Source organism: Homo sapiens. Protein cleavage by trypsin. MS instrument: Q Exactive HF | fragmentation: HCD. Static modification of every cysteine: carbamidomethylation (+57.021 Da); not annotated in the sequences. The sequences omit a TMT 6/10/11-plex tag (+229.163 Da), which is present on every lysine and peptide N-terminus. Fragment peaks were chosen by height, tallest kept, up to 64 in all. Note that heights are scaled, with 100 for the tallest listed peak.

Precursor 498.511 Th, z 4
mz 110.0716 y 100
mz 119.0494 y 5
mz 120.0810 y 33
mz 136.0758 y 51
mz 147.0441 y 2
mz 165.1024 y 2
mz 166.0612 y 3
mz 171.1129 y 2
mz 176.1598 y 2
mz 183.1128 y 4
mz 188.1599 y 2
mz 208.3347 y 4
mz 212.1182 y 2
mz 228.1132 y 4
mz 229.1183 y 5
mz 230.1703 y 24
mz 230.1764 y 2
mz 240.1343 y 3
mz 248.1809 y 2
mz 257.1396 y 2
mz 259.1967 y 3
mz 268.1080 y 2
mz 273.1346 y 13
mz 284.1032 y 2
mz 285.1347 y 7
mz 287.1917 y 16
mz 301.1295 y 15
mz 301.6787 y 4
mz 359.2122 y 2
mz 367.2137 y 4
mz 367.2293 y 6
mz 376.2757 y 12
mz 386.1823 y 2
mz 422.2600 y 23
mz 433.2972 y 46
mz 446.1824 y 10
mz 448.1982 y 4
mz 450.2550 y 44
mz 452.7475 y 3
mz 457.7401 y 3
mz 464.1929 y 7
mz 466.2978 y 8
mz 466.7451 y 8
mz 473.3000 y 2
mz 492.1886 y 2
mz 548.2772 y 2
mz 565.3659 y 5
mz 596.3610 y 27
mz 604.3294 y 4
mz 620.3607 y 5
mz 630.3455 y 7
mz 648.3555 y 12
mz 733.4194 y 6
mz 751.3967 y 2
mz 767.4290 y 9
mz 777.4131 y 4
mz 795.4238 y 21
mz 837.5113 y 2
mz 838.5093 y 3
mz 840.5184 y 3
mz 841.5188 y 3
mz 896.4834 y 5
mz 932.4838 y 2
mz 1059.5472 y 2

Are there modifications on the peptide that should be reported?
None.

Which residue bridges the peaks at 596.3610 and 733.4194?
Between the peaks lies a gap of 137.0584, matching histidine (H), for which the residue mass is 137.0589.

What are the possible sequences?
#1 GYPTFHYYHYGK (very strong, 99%)

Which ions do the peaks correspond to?
y1 376.2757
y2 433.2972
y3 596.3610
y4 733.4194
y4++ 367.2137
y5 896.4834
y6 1059.5472
b1 287.1917
b2 450.2550
b4 648.3555
b5 795.4238
b6 932.4838
b6++ 466.7451
b7++ 548.2772
b4-H2O 630.3455
b5-H2O 777.4131
b6-H2O++ 457.7401
a1 259.1967
a2 422.2600
a4 620.3607
a5 767.4290
internal FH-CO 257.1396
internal HY-CO 273.1346
internal FH 285.1347
internal HY 301.1295
internal TFH 386.1823
internal FHY 448.1982
internal HYY 464.1929
H immonium 110.0716
F immonium 120.0810
Y immonium 136.0758
whole tag 230.1703

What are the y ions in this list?
y1, y2, y3, y4, y5 and y6.

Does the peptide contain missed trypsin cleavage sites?
No.

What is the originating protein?
Protein disulfide-isomerase A5 (PDIA5, Q14554), residues 472 to 483.

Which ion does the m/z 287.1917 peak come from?
That peak, m/z 287.1917, is b1: the first residue (G), charge 1+.